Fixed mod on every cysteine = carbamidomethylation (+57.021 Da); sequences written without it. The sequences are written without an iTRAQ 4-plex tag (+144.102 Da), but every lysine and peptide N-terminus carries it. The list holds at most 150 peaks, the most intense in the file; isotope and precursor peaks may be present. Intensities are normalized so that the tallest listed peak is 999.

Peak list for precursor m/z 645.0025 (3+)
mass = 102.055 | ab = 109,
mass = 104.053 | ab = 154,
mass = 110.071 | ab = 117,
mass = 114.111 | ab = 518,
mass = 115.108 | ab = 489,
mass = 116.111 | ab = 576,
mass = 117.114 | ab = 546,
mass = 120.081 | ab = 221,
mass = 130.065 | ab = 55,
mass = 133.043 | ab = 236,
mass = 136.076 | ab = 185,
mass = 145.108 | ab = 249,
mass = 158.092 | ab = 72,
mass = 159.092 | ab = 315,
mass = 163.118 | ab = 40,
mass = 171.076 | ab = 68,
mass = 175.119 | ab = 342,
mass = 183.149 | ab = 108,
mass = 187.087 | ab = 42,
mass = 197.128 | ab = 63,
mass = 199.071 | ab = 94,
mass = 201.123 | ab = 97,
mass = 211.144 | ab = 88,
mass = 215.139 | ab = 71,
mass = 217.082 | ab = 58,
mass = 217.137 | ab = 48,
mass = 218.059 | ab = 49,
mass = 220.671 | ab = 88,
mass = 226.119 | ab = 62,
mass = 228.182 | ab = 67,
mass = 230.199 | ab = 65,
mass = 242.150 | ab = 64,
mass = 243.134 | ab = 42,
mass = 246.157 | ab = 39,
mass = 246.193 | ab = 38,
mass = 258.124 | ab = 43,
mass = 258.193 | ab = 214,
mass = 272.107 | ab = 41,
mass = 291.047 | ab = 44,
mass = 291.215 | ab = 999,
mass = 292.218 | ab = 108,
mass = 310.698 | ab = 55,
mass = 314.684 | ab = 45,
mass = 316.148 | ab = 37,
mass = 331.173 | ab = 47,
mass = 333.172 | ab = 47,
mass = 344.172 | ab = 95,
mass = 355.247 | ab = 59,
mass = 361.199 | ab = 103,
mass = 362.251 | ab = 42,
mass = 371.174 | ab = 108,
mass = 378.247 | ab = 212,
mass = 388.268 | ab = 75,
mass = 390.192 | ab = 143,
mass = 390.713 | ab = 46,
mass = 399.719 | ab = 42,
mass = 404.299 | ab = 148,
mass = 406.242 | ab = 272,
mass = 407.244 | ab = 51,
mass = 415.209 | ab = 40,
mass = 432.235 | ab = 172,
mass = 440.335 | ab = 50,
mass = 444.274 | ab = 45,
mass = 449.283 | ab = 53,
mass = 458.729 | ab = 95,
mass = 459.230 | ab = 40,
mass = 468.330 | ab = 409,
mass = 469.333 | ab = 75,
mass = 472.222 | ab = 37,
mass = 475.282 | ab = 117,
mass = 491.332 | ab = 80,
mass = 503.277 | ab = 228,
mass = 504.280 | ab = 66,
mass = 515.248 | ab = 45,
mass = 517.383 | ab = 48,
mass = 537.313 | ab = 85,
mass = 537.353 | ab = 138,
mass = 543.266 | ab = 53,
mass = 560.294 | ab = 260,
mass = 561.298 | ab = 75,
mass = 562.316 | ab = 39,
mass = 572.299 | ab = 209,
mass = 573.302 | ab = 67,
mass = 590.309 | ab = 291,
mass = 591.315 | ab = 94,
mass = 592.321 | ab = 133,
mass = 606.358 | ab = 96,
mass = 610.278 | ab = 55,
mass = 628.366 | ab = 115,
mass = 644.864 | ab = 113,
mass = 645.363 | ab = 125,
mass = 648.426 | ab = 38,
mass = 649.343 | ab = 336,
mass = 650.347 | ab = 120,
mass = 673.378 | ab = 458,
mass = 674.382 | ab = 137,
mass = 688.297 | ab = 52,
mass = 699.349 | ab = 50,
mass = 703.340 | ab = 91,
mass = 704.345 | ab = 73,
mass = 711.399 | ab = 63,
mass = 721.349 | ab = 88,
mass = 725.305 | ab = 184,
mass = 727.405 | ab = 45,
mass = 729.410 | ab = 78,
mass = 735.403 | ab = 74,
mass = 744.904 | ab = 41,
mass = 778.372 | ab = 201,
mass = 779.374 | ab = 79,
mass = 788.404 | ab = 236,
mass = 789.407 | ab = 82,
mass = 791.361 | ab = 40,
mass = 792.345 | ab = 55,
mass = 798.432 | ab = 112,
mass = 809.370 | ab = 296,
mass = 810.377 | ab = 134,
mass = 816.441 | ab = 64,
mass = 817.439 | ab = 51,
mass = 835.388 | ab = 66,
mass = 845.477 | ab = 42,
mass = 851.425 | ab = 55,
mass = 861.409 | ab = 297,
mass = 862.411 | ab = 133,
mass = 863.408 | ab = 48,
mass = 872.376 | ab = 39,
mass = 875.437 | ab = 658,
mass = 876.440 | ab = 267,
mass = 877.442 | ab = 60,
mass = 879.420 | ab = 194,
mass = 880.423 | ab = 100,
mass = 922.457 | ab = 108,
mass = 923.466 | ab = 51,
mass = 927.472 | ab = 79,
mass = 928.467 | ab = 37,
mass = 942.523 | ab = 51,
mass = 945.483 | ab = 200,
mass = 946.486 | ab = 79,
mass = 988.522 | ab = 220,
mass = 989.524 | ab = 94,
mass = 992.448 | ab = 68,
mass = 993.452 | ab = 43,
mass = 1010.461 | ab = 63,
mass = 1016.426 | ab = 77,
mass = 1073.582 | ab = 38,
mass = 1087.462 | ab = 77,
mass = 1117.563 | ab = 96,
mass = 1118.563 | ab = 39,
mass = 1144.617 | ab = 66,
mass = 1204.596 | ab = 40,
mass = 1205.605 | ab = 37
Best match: IPICTSEISDIQAWR (prob. 99%)
Mods: only the fixed ones
Formula: C82[13C]3H137N22[15N]O26S
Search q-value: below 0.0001
What each peak is: y(7) (875.437); tag reporter (116.111); tag reporter (117.114); tag reporter (114.111); tag reporter (115.108); y(5) (673.378); b(3) (468.330); y(1) (175.119); imm W (159.092); y(7) iso1 (876.440); y(4) (560.294); tag ion (145.108); y(6) (788.404); imm C(cam) (133.043); y(8) (988.522); b(1) (258.193); b(7) (945.483); y(3) (432.235); y(5) iso1 (674.382); b(4) (628.366); b(6)-H2O (798.432); imm E (102.055); int. PIC (371.174); y(2) (361.199); y(9) (1117.563); y(2)-NH3 (344.172); y(8) iso1 (989.524); y(6) iso1 (789.407); b(7)-H2O (927.472); b(7) iso1 (946.486); b(5) (729.410); y(4) iso1 (561.298); b(3) iso1 (469.333); y(1)-NH3 (158.092); a(1) (230.199); b(6) (816.441); b(5)-H2O (711.399); y(7) iso2 (877.442); b(2) (355.247); y(4)-NH3 (543.266); int. PICTSE (688.297); b(6) iso1 (817.439); a(3) (440.335); y(10) (1204.596); y(3)-NH3 (415.209); y(9) iso1 (1118.563); int. PICT (472.222); y(10) iso1 (1205.605); b(7)-H2O iso1 (928.467); int. ISD (316.148)

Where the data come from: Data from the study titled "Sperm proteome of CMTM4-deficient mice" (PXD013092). The sample was prepared from Mus musculus. Conditions of this sample: material: sperm; itraq mix: Cmtm4 knockout and wild type. The proteins underwent trypsin digestion. Data acquired on Q Exactive.